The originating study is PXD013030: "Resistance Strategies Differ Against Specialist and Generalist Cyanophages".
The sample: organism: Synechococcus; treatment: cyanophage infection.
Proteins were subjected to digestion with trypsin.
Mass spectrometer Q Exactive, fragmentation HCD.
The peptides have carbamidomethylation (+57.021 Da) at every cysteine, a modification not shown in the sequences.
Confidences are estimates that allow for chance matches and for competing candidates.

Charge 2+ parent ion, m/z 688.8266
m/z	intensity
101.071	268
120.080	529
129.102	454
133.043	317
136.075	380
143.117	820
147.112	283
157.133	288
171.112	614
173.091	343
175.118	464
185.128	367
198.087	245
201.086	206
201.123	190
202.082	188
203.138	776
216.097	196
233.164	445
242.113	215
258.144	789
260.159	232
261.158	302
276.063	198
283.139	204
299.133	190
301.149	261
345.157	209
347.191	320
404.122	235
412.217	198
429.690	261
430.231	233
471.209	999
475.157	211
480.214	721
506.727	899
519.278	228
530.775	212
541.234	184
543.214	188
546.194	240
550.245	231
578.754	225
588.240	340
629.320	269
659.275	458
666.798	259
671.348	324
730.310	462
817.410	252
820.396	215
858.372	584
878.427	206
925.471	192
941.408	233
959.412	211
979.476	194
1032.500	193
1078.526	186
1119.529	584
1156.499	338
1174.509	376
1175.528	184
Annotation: 203.138 [y2 +LA], 260.159 [y3 +G], 347.191 [y4 +S], 519.278 [y6 +TA], 1032.500 [y11], 185.128 [b2 +LA], 345.157 [b3 +C], 588.240 [b5 +DQ], 659.275 [b6 +A], 730.310 [b7 +A], 858.372 [b8 +Q], 959.412 [b9 +T], 1174.509 [b12 +ASG], 629.320 [y7-H2O], 941.408 [b9-H2O], 1156.499 [b12-H2O], 157.133 [a2], 198.087 [internal ASG-H2O], 216.097 [internal ASG], 258.144 [internal SGL], 283.139 [internal AQT-H2O], 301.149 [internal AQT], 404.122 [internal CDQ], 475.157 [internal ACDQ], 101.071 [Imm-Q], 133.043 [Imm-C(cam)]
Best candidate: LACDQAAQTASGLA
Reliability: very strong, 99%
Molecular formula: C55H93N17O22S
Theoretical neutral mass: 1375.6402 Da
Error: -1.1 ppm
Explained intensity: 40%
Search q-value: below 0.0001
Precursor neutral mass: 1375.639 Da
Stretches of unproven order: L1-A2, D4-Q5, L13-A14